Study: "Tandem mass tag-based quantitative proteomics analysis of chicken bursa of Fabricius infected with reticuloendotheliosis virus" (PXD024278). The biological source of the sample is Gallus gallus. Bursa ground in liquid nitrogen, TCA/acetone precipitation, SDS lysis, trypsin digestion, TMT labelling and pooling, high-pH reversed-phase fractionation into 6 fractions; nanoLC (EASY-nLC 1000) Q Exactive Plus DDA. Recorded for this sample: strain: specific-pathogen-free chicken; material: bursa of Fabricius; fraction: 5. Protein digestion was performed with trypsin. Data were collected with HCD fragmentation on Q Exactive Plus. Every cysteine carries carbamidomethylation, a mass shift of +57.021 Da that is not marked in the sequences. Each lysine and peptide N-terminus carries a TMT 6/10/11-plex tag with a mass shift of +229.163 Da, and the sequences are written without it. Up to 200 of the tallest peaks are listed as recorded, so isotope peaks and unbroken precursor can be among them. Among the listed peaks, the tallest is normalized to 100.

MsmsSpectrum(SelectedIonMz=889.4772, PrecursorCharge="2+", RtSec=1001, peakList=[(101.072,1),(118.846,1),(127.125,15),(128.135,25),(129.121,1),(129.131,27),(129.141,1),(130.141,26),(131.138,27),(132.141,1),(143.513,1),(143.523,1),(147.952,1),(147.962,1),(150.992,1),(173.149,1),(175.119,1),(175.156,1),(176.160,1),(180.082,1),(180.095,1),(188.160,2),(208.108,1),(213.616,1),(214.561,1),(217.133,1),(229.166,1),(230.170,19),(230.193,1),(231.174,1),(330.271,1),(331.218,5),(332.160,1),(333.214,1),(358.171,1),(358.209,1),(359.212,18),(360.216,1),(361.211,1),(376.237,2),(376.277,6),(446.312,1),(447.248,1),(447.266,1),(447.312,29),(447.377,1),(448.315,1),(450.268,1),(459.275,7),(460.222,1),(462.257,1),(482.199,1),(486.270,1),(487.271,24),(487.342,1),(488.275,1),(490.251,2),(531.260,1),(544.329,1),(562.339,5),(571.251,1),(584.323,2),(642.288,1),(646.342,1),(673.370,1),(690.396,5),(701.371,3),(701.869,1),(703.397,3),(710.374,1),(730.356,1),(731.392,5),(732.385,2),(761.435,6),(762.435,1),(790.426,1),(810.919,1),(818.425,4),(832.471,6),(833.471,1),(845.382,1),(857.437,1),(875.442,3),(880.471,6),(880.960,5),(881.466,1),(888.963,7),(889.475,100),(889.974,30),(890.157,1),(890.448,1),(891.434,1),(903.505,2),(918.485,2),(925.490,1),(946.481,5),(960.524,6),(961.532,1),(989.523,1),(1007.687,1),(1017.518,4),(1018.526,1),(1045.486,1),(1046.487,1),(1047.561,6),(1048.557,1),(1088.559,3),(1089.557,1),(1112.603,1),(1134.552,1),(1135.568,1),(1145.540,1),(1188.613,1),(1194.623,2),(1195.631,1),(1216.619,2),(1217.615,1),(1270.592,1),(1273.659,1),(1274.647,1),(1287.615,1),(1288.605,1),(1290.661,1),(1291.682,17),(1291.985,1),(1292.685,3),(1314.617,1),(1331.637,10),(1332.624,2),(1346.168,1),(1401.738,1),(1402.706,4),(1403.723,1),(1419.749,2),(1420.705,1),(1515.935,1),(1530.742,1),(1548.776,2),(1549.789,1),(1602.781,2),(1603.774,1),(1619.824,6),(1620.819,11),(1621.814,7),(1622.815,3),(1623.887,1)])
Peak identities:
376.28 → y1 +K
447.31 → y2 +A
562.34 → y3 +D
690.40 → y4 +Q
761.44 → y5 +A
832.47 → y6 +A
903.51 → y7 +A
960.52 → y8 +G
1047.56 → y9 +S
1194.62 → y10 +F
1291.68 → y11 +P
646.34 → y11(2+)
1419.75 → y12 +Q
710.37 → y12(2+)
359.21 → b1 +E
487.27 → b2 +Q
584.32 → b3 +P
731.39 → b4 +F
818.43 → b5 +S
875.44 → b6 +G
946.48 → b7 +A
1017.52 → b8 +A
1088.56 → b9 +A
1216.62 → b10 +Q
1331.64 → b11 +D
544.33 → y3-18
673.37 → y4-17
1273.66 → y11-18
1401.74 → y12-18
1402.71 → y12-17
701.37 → y12-18(2+)
857.44 → b6-18
1314.62 → b11-17
331.22 → a1
459.28 → a2
703.40 → a4
790.43 → a5
918.49 → a7
989.52 → a8
1188.61 → a10
880.47 → parent-18(2+)
880.96 → parent-17(2+)
889.48 → parent(2+)
332.16 → internal-PFS
101.07 → Imm-Q
230.17 → intact tag
127.13 → tag reporter
128.14 → tag reporter
129.13 → tag reporter
129.14 → tag reporter
130.14 → tag reporter
131.14 → tag reporter
132.14 → tag reporter M+1
231.17 → intact tag M+1
360.22 → b1 M+1
448.32 → y2 M+1
488.28 → b2 M+1
701.87 → y12-18(2+) M+1
762.44 → y5 M+1
833.47 → y6 M+1
881.47 → parent-17(2+) M+1
889.97 → parent(2+) M+1
961.53 → y8 M+1
1018.53 → b8 M+1
1048.56 → y9 M+1
1089.56 → b9 M+1
1195.63 → y10 M+1
1217.62 → b10 M+1
1292.69 → y11 M+1
Sequence: EQPFSGAAAQDAK (0.99)
Mods: only the fixed ones
Chemical formula: C72[13C]8H126N18[15N]2O25
Calculated monoisotopic mass: 1776.9412 Da
Explained intensity: 84%
Bonds covered: 12 of 12
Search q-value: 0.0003
Observed mass: 1776.940 Da
Stretches of unproven order: none